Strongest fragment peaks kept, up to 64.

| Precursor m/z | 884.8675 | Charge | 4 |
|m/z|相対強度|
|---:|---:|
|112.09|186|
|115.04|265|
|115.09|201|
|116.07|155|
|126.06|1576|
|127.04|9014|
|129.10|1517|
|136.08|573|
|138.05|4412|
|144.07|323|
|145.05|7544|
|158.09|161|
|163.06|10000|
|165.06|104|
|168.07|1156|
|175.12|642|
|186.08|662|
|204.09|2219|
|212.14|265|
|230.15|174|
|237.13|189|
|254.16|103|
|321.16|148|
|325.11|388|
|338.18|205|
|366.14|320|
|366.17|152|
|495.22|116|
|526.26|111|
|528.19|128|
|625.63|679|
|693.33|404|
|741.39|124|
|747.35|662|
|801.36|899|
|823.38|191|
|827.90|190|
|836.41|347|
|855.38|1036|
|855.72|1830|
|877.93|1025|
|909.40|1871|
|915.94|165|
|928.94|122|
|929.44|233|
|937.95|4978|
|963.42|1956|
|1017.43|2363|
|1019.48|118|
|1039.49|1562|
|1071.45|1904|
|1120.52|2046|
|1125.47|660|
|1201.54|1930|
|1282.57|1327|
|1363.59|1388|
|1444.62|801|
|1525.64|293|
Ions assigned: y1 +R 175.12; y2 +Y 338.18; y4 +ST 526.26; b2 +TK 230.15; b6 741.39; y1-NH3 158.09; y2-NH3 321.16; b2-H2O 212.14; HexNAc fragment 138.05; HexNAc fragment 144.07; HexNAc-2H2O 168.07; HexNAc-H2O 186.08; HexNAc 204.09; HexHexNAc 366.14; Hex2HexNAc 528.19; Y1+++ 625.63; Y2+++ 693.33; Y3+++ 747.35; Y4+++ 801.36; Y0++ 836.41; Y5+++ 855.38; Y1++ 937.95; Y2++ 1039.49; Y3++ 1120.52; Y4++ 1201.54; Y5++ 1282.57; imm R-NH3 112.09; imm Y 136.08; Y5+++ 13C 855.72
Match: TKPREEQYN[Glycan:HexNAc2Hex9]STYR
Posterior probability: 0.90
PTMs: an N-glycan of composition HexNAc2Hex9 on N9
Precursor mass error: +1.5 ppm
Share of listed intensity explained: 40%
Residues the ladder does not order: T1-K2, P3-E6, Q7-N9, S10-T11

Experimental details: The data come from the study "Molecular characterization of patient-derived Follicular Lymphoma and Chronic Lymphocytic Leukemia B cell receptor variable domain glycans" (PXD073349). Source organism: Homo sapiens. The sample was digested using trypsin. The mass spectrometer used for acquisition was Orbitrap Exploris 480.